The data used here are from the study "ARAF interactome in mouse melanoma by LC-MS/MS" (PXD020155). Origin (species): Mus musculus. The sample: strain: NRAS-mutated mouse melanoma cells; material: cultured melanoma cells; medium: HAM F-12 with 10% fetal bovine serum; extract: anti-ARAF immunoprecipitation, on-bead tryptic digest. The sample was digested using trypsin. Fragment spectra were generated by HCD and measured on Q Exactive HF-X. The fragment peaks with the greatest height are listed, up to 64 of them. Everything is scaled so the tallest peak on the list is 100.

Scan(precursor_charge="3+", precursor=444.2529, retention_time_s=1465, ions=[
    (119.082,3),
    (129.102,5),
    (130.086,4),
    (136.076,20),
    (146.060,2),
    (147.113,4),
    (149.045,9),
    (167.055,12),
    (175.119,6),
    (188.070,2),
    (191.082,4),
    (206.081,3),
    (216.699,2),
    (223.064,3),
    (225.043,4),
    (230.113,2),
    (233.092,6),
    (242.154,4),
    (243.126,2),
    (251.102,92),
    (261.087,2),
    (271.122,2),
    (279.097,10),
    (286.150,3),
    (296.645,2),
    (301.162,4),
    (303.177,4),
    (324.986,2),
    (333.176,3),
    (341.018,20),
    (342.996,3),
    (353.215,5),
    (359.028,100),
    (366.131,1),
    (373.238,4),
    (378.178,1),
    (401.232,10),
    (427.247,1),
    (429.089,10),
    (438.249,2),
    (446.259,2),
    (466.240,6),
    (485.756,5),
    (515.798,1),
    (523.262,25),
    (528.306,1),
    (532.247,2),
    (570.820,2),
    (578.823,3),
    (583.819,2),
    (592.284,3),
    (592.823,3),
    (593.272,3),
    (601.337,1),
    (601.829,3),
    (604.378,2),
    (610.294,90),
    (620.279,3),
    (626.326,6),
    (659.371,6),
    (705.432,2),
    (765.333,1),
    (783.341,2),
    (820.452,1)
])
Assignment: GSRPIDTSRLTK (0.90)
Theoretical neutral mass: 1329.7365 Da; Bonds covered: 6 of 11; Source protein: Eukaryotic translation initiation factor 4 gamma 1 (Eif4g1, Q6NZJ6); Location: 1064-1075; Measured neutral mass: 1329.737 Da; Residues the ladder does not order: G1-R3, P4-I5, S8-R9, L10-T11
What each peak is: 626.326 is b(6); 353.215 is y(6)(2+); 129.102 is y(1)-18; 485.756 is b(9)(2+); 147.113 is y(1); 130.086 is y(1)-17; 301.162 is b(3); 592.823 is b(11)(2+); 438.249 is prec-18(3+); 583.819 is b(11)-18(2+); 604.378 is y(5); 705.432 is y(6); 820.452 is y(7); 515.798 is y(9)(2+)